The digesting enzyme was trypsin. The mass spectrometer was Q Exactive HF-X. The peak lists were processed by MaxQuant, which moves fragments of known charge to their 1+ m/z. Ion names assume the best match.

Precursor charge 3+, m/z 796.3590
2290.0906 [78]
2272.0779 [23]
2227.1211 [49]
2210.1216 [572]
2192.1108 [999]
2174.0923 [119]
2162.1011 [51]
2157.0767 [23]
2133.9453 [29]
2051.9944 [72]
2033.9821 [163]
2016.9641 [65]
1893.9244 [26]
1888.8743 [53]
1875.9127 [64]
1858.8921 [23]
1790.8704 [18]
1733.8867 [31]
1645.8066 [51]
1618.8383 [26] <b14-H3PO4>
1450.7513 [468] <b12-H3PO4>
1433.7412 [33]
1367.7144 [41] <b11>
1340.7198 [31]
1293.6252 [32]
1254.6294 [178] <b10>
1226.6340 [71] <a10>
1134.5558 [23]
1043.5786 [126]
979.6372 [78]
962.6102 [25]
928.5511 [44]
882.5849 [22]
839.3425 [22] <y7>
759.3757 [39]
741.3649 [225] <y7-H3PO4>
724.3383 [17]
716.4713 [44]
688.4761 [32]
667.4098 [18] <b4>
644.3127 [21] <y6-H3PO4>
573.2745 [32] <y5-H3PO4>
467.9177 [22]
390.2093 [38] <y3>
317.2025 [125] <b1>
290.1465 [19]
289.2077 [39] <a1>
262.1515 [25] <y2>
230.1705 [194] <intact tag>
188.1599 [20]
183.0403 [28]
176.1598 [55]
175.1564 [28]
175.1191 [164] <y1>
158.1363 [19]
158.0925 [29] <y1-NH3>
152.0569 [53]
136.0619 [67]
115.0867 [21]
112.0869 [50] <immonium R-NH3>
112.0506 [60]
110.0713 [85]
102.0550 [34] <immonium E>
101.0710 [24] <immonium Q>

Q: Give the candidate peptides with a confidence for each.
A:
- (tmt)-SPPREGSQGELT(ph)PANS(ph)QSR [0.98]

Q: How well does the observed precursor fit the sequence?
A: The expected m/z is 796.3579, making the error +1.4 ppm.

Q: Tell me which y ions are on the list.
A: y1, y2, y3 and y7.

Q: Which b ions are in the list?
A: b1, b4, b10 and b11.